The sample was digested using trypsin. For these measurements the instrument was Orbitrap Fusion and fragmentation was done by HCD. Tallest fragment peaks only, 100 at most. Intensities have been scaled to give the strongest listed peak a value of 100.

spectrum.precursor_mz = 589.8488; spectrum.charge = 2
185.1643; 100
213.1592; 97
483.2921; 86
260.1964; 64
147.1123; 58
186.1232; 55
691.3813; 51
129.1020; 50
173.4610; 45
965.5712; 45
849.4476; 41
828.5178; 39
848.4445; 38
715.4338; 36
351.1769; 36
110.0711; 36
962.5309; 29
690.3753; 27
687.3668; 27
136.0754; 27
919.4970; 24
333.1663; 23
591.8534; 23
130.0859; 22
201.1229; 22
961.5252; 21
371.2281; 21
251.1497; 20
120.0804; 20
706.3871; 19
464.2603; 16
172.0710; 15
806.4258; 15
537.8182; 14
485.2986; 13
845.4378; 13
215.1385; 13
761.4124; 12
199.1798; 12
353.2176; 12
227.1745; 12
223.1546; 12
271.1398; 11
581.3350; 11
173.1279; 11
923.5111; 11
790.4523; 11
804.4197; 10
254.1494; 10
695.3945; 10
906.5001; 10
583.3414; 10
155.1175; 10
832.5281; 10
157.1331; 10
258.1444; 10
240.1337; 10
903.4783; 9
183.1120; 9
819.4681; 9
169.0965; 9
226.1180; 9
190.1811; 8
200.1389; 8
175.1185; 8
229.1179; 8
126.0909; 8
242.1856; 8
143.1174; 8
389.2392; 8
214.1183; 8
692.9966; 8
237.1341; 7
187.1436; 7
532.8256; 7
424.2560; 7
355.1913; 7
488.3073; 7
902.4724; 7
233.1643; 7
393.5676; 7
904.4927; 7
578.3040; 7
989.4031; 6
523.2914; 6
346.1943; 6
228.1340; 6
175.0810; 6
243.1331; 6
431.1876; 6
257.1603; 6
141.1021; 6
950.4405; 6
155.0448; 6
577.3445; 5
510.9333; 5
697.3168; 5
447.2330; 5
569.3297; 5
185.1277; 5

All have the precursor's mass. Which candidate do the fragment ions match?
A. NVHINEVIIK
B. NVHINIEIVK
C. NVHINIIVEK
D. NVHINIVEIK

Option D.

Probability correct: 0.99
Marked peaks: 147.1123 = y1 | 260.1964 = y2 | 389.2392 = y3 | 488.3073 = y4 | 715.4338 = y6 | 828.5178 = y7 | 965.5712 = y8 | 483.2921 = y8++ | 532.8256 = y9++ | 214.1183 = b2 | 351.1769 = b3 | 464.2603 = b4 | 578.3040 = b5 | 691.3813 = b6 | 346.1943 = b6++ | 790.4523 = b7 | 919.4970 = b8 | 129.1020 = y1-H2O | 130.0859 = y1-NH3 | 242.1856 = y2-H2O | 371.2281 = y3-H2O | 333.1663 = b3-H2O | 447.2330 = b4-NH3 | 902.4724 = b8-NH3 | 186.1232 = a2 | 581.3350 = parent-NH3++ | 110.0711 = imm H